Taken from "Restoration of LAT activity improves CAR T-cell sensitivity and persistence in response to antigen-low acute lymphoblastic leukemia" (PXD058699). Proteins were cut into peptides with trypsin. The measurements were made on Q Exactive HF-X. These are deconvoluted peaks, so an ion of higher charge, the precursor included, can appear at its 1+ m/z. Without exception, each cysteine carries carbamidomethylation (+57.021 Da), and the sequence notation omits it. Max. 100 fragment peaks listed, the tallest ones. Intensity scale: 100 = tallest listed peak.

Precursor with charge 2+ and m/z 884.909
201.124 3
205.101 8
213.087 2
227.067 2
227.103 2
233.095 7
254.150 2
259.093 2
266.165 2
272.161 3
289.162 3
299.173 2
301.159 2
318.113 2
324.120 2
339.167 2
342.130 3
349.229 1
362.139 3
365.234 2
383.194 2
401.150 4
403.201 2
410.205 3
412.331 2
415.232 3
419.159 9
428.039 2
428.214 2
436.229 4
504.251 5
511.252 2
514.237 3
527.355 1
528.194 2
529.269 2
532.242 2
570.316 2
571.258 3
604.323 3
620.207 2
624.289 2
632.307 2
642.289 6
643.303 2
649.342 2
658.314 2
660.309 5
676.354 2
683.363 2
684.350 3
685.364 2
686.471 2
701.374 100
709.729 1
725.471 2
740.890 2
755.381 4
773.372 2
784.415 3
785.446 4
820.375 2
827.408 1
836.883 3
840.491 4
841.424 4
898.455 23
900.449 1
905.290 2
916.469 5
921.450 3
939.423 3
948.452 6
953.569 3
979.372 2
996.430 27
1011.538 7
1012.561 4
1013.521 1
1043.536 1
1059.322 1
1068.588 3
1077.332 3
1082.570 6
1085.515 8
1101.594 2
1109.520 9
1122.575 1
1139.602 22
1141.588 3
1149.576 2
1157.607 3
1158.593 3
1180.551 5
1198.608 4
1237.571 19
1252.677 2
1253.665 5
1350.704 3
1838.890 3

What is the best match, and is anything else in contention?
TMEGIGAIGGT(ph)PPAFNR
Match probability: 99%

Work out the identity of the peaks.
289.162 [y2], 436.229 [y3], 604.323 [y5], 701.374 [y6], 939.423 [y8], 996.430 [y9], 1109.520 [y10], 1180.551 [y11], 1237.571 [y12], 233.095 [b2], 362.139 [b3], 419.159 [b4], 532.242 [b5], 660.309 [b7], 773.372 [b8], 684.350 [y6-NH3], 784.415 [y7-H3PO4], 841.424 [y8-H3PO4], 898.455 [y9-H3PO4], 1011.538 [y10-H3PO4], 1082.570 [y11-H3PO4], 1139.602 [y12-H3PO4], 1252.677 [y13-H3PO4], 401.150 [b4-H2O], 514.237 [b5-H2O], 571.258 [b6-H2O], 642.289 [b7-H2O], 755.381 [b8-H2O], 205.101 [a2], 504.251 [a5], 632.307 [a7], 299.173 [int GIGA], 318.113 [int MEG]

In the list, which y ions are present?
y2, y3, y5, y6, y8, y9, y10, y11 and y12.

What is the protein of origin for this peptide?
Non-POU domain-containing octamer-binding protein (NONO, Q15233), residues 440 to 456.

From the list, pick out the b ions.
b2, b3, b4, b5, b7 and b8.

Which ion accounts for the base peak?
The peak at m/z 701.374 is y6: the last 6 residues (PPAFNR), charge 1+.